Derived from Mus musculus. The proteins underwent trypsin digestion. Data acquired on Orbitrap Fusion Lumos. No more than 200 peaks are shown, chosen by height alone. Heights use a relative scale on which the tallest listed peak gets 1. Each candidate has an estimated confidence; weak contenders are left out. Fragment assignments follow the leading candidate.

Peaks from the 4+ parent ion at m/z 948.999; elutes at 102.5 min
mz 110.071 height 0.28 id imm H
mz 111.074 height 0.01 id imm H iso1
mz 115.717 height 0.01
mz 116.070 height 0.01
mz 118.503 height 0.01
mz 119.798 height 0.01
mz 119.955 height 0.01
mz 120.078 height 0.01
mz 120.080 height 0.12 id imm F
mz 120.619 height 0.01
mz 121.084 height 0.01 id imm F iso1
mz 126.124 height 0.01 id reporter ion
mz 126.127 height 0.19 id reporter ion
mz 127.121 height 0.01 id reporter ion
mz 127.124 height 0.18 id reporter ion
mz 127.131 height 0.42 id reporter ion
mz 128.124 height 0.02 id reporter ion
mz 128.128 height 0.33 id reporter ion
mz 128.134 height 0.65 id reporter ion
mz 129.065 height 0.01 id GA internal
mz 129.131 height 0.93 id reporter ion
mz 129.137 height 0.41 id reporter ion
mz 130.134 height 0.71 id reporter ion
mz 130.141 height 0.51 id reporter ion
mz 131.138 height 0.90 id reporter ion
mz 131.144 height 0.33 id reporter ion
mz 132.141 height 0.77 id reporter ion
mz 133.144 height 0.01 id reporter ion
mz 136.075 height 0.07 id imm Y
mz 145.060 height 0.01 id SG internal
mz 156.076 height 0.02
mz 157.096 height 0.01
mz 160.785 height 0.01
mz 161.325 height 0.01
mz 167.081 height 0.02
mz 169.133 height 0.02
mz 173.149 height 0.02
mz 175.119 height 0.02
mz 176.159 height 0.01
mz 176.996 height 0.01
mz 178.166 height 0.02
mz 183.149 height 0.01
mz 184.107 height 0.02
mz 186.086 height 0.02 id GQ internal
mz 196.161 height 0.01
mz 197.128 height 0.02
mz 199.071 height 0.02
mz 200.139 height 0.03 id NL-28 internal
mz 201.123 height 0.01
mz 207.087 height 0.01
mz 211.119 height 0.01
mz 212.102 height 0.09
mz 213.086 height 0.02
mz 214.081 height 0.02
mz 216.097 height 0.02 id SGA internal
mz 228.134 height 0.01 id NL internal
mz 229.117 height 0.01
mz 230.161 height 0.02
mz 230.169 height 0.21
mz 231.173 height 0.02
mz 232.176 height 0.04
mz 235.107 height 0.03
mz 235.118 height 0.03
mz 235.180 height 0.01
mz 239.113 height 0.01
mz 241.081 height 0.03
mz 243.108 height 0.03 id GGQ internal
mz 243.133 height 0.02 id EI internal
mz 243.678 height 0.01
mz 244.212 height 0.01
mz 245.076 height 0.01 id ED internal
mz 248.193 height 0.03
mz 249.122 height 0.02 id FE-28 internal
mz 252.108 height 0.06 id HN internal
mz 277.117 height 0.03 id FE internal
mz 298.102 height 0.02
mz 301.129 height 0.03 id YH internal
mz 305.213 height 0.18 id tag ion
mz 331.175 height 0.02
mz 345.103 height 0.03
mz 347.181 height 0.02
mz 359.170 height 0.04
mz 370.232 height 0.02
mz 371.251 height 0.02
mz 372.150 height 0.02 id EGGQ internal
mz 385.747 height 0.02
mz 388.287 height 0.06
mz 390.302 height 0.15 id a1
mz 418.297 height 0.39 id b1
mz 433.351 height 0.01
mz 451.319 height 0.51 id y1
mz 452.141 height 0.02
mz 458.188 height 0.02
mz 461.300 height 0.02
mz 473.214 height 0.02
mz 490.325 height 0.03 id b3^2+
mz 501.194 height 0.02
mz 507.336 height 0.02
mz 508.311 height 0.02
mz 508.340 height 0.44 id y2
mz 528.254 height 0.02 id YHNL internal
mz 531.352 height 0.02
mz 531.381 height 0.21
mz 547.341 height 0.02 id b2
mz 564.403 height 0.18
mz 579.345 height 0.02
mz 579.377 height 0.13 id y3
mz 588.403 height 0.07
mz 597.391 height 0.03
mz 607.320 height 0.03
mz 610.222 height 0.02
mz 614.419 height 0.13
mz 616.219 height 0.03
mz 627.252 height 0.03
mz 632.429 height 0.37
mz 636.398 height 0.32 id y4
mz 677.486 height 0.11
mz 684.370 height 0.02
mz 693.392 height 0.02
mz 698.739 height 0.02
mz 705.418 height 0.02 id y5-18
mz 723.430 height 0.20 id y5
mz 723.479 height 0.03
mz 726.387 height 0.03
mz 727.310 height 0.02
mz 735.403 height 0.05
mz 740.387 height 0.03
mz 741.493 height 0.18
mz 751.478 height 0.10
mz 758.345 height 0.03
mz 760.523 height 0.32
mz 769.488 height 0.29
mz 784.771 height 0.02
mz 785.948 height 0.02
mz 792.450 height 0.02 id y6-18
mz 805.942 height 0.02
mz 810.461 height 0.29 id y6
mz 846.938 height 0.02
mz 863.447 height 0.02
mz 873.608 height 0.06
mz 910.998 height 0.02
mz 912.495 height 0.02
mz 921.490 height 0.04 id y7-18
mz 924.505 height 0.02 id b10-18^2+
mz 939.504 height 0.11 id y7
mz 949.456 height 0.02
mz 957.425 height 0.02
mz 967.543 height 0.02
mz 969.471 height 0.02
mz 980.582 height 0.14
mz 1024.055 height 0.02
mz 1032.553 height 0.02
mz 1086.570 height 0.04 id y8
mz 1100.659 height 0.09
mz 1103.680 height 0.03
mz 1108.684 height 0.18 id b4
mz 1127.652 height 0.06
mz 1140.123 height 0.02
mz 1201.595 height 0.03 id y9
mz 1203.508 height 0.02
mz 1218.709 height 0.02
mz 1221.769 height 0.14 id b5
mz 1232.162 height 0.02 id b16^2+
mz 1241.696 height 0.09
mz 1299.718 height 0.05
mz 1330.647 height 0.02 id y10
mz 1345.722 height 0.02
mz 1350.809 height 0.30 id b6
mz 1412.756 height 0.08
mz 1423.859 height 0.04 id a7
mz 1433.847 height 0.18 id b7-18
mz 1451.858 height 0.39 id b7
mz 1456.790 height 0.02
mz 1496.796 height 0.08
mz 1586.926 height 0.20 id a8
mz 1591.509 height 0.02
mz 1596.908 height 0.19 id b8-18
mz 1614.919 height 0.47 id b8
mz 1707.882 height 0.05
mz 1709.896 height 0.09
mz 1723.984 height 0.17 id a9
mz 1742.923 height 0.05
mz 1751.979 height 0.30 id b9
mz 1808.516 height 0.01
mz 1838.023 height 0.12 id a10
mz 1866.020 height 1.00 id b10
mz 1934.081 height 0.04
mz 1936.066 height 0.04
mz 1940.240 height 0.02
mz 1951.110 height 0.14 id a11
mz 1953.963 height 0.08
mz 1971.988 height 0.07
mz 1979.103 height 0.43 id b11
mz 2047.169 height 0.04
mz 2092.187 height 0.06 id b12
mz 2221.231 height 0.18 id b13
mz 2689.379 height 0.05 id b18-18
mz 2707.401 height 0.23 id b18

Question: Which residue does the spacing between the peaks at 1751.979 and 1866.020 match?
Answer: Peak-to-peak difference 114.041; matches asparagine (N), residue mass 114.043.

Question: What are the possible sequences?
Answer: (+304.21)-LEK(+304.21)EIETYHNLLEGGQEDFESSGAGK(+304.21), high, 99%

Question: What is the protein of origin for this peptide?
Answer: Keratin, type I cytoskeletal 9 (KRT9, P35527, Homo sapiens), residues 447 to 472.

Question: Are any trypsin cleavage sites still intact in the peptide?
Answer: The sequence shows 1: after K3.

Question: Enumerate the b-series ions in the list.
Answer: b1, b2, b3, b4, b5, b6, b7, b8, b9, b10, b11, b12, b13, b16 and b18.

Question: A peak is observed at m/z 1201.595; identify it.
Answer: Peak m/z 1201.595 -> y9: the last 9 residues (DFESSGAGK), charge 1+.